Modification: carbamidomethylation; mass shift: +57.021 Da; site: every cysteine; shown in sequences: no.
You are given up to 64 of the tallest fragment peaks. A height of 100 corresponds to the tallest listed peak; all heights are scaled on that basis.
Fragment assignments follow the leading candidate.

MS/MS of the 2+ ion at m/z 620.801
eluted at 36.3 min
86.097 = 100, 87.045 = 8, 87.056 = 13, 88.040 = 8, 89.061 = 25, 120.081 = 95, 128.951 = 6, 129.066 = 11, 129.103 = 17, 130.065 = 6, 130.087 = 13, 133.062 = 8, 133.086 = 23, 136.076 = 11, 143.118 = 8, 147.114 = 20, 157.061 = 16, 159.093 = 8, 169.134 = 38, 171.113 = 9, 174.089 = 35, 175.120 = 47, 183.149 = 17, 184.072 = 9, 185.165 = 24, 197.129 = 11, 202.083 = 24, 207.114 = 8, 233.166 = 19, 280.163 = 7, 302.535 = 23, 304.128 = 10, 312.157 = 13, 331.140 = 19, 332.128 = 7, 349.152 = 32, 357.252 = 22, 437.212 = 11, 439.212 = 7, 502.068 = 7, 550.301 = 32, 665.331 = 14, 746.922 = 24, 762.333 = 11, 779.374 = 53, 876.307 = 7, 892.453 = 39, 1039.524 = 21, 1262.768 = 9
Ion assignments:
Imm-L/I 86.097
a1 87.056
Imm-D 88.040
Imm-F 120.081
a2 174.089
y1 175.120
b2-H2O 184.072
b2 202.083
b3-H2O 331.140
b3-NH3 332.128
b3 349.152
y3 437.212
y4 550.301
y5 665.331
y6 779.374
y7 892.453
y8 1039.524
Best candidate: NSFINDIFDR
Reliability: almost certain
Close rivals: none in contention
PTMs: none
Formula: C55H81N15O18
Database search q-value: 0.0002
Protein: Histone H2B (BN1205_038620, A0A0F7UNS9)
Protein positions: 60-69
Protein's organism: Toxoplasma gondii
Specificity: one end was not made by the enzyme
Residues whose order the peaks leave open: N1-S2, F8-D9

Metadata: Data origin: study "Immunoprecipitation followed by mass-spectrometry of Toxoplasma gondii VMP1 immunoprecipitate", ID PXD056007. Species sampled: Toxoplasma gondii RH. Experimental condition: strain: RH TIR1; material: tachyzoites grown in human foreskin fibroblasts; genotype: VMP1 auxin-inducible degron, HA-tagged; treatment: no auxin (IAA); time: 48 h post-infection; extract: anti-HA immunoprecipitate. Proteolysis was carried out with trypsin. Spectra were acquired by HCD fragmentation; the instrument was Q Exactive HF.